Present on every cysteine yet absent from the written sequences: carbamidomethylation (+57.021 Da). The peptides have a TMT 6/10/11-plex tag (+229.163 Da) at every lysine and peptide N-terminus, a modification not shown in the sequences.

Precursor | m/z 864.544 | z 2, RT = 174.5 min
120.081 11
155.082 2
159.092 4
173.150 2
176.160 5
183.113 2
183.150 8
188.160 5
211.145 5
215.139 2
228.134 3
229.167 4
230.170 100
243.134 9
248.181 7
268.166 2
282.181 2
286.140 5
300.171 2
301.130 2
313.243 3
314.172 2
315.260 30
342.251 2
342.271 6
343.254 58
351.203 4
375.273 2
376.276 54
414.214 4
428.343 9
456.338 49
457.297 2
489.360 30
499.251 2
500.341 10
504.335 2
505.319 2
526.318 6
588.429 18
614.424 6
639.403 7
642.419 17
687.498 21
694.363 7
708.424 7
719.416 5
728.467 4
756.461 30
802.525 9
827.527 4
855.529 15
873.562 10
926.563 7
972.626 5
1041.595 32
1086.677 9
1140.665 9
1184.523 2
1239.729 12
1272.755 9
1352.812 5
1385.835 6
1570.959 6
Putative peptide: ILWNVADVVIK
Assignment confidence: 0.99
PTMs: only the fixed ones | Theoretical neutral mass: 1727.0751 Da | Cleavages seen: 10 of 10 | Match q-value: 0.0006 | Organism: Homo sapiens | Precursor neutral mass: 1727.073 Da | Specificity: one end was not made by the enzyme | Residues the ladder does not order: none
Fragment assignments:
120.081 11 none
155.082 2 none
159.092 4 Imm-W
173.150 2 none
176.160 5 none
183.113 2 none
183.150 8 none
188.160 5 none
211.145 5 none
215.139 2 none
228.134 3 none
229.167 4 none
230.170 100 whole tag
243.134 9 none
248.181 7 none
268.166 2 none
282.181 2 none
286.140 5 VAD internal
300.171 2 LW internal
301.130 2 WN internal
313.243 3 none
314.172 2 DVV internal
315.260 30 a1
342.251 2 none
342.271 6 none
343.254 58 b1
351.203 4 none
375.273 2 none
376.276 54 y1
414.214 4 LWN internal
428.343 9 a2
456.338 49 b2
457.297 2 none
489.360 30 y2
499.251 2 none
500.341 10 none
504.335 2 none
505.319 2 none
526.318 6 none
588.429 18 y3
614.424 6 a3
639.403 7 none
642.419 17 b3
687.498 21 y4
694.363 7 none
708.424 7 none
719.416 5 none
728.467 4 a4
756.461 30 b4
802.525 9 y5
827.527 4 none
855.529 15 b5
873.562 10 y6
926.563 7 b6
972.626 5 y7
1041.595 32 b7
1086.677 9 y8
1140.665 9 b8
1184.523 2 none
1239.729 12 b9
1272.755 9 y9
1352.812 5 b10
1385.835 6 y10
1570.959 6 none

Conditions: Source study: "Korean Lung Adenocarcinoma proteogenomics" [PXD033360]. Sample source (organism): Homo sapiens. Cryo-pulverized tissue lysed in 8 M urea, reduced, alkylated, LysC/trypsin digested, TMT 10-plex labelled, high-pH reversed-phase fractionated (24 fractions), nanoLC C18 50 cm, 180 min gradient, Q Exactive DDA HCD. Sample details: material: lung tissue; clinical group: never-smoker lung adenocarcinoma without EGFR or ALK alteration; extract: tryptic peptides, high-pH reversed-phase fraction, global proteome; fraction: 3. Proteins were digested with trypsin. Run on Q Exactive, fragmented with HCD.